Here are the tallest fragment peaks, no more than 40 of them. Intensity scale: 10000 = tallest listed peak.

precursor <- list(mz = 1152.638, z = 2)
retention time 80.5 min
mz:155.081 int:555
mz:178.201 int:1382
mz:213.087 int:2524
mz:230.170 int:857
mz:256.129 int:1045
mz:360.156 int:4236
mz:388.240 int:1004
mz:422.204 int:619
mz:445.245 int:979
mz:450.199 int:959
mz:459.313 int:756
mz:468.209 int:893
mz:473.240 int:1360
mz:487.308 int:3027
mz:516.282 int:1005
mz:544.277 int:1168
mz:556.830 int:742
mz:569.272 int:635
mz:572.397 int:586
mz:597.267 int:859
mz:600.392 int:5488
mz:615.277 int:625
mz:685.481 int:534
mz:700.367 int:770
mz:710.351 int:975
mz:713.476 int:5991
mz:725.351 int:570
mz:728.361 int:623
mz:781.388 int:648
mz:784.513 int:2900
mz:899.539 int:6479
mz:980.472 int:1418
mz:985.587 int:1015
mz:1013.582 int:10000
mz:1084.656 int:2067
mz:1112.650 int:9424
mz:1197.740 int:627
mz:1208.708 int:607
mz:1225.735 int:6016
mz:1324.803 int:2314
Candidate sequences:
#1 (tmt)-GTVLLADNVIVPGTPDFLAY | confident, 99%
Modified residues: a TMT 6/10/11-plex tag on the N-terminus | Chemical formula: C105[13C]4H171N22[15N]O31 | Calculated mass: 2303.2616 Da | Share of listed intensity explained: 88% | Bonds covered: 11 of 19 | Taxon: Mus musculus | Cleavage: one end was not made by the enzyme | Residues the ladder does not order: G1-T2, P12-T14, P15-Y20
Explained peaks:
PG internal	155.081
PD internal	213.087
tag ion	230.170
PGT internal	256.129
PDF internal	360.156
b2	388.240
a3	459.313
PGTPD internal	468.209
PDFL internal	473.240
b3	487.308
PDFLA internal	544.277
a4	572.397
b4	600.392
PGTPDF internal	615.277
a5	685.481
b5	713.476
y6	725.351
b6	784.513
b7	899.539
y9	980.472
a8	985.587
b8	1013.582
a9	1084.656
b9	1112.650
a10	1197.740
b10-NH3	1208.708
b10	1225.735
b11	1324.803

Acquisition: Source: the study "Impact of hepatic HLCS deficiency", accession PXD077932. The sample was obtained from Mus musculus. Recorded for this sample: run type: fraction series; material: liver; genotype: Hlcs floxed; time: 24 h fasted; tmt mix: eGFP-injected control and iCre-injected Hlcs liver knockout; fraction: 7. The digesting enzyme was trypsin. The fragmentation method was HCD, and the measurements were made on Orbitrap Fusion Lumos.